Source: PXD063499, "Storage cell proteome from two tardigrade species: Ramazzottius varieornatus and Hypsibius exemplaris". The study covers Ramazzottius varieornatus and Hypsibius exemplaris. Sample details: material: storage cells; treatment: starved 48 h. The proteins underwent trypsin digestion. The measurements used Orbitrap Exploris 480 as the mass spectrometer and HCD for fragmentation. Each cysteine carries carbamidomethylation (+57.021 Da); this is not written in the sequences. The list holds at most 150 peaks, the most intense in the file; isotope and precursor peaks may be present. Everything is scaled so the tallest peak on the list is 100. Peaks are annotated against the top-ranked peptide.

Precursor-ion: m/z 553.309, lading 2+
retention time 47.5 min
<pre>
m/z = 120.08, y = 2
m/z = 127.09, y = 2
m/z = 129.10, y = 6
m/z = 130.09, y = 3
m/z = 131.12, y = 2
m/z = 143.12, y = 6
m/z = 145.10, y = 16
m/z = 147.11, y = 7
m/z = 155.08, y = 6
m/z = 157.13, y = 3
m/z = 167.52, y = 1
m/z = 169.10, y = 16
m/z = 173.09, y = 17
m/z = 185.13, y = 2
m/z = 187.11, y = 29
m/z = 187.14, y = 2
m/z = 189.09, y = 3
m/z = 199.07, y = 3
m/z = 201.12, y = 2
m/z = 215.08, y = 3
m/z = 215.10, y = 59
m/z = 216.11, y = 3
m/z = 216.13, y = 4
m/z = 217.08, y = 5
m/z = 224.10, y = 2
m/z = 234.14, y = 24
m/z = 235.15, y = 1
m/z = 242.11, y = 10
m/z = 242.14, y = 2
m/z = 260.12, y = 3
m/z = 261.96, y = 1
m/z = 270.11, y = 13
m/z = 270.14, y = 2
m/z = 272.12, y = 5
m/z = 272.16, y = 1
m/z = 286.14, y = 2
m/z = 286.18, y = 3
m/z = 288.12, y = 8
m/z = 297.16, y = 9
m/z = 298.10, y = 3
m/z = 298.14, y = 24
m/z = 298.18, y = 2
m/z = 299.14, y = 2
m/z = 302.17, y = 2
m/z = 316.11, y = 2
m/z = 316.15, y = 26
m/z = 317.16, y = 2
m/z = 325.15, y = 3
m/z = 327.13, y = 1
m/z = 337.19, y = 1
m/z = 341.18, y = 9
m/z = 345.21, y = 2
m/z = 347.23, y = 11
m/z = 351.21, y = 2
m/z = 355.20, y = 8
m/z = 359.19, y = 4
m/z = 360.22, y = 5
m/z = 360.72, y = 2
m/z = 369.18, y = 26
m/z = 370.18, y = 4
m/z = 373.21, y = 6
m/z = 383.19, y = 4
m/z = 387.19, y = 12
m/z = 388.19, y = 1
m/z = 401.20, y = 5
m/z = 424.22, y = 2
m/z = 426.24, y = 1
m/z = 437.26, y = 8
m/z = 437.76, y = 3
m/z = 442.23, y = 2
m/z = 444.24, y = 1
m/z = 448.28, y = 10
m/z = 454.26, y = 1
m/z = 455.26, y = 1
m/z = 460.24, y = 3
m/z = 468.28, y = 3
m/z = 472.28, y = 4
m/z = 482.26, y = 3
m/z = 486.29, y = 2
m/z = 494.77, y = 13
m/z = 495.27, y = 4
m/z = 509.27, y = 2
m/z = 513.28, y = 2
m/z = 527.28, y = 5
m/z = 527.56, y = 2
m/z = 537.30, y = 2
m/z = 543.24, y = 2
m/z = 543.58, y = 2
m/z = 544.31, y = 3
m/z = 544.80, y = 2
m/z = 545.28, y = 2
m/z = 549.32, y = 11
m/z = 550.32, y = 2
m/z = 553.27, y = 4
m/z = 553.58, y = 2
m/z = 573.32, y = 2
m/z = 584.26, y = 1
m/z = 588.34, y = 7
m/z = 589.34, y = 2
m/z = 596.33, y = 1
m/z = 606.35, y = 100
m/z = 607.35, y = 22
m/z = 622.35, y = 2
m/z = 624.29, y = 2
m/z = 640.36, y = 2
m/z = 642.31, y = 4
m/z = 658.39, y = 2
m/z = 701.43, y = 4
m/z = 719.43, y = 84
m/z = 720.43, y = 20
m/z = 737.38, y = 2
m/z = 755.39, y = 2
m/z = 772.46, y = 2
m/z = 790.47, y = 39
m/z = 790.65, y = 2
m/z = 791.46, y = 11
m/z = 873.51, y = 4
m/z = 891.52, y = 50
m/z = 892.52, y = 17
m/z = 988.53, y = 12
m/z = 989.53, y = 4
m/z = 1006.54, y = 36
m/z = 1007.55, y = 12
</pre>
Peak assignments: 147.11 is y1 +K, 234.14 is y2 +S, 347.23 is y3 +I, 448.28 is y4 +T, 549.32 is y5 +T, 606.35 is y6 +G, 719.43 is y7 +I, 360.22 is y7^2, 790.47 is y8 +A, 891.52 is y9 +T, 1006.54 is y10 +D, 215.10 is b2 +VD, 316.15 is b3 +T, 387.19 is b4 +A, 129.10 is y1-H2O, 130.09 is y1-NH3, 216.13 is y2-H2O, 588.34 is y6-H2O, 351.21 is y7-H2O^2, 772.46 is y8-H2O, 873.51 is y9-H2O, 437.26 is y9-H2O^2, 988.53 is y10-H2O, 494.77 is y10-H2O^2, 298.14 is b3-H2O, 369.18 is b4-H2O, 482.26 is b5-H2O, 187.11 is a2, 359.19 is a4, 544.31 is prec-H2O^2, 145.10 is int(TA-CO), 155.08 is int(TA-H2O), 157.13 is int(AI-CO), 173.09 is int(TA), 185.13 is int(AI), 189.09 is int(DT-CO), 199.07 is int(DT-H2O), 201.12 is int(IS), 217.08 is int(DT), 242.11 is int(GTT-H2O), 260.12 is int(GTT), 270.11 is int(DTA-H2O), 286.18 is int(TAI), 288.12 is int(DTA), 302.17 is int(TIS), 373.21 is int(IGTT), 401.20 is int(DTAI), 216.11 is b2 13C, 235.15 is y2 13C, 299.14 is b3-H2O 13C, 317.16 is b3 13C, 360.72 is y7^2 13C, 370.18 is b4-H2O 13C, 388.19 is b4 13C, 437.76 is y9-H2O^2 13C, 495.27 is y10-H2O^2 13C, 544.80 is prec-H2O^2 13C, 550.32 is y5 13C, 589.34 is y6-H2O 13C, 607.35 is y6 13C, 720.43 is y7 13C, 791.46 is y8 13C, 892.52 is y9 13C, 989.53 is y10-H2O 13C, 1007.55 is y10 13C
Sequence: VDTAIGTTISK
Chance of being right: 99%
Elemental formula: C47H84N12O18 | Bonds covered: 10 of 10 | From protein: CAHS14 (RvY_16824-1, A0A1D1VZY1) | Location: 367-377 | Protein's organism: Ramazzottius varieornatus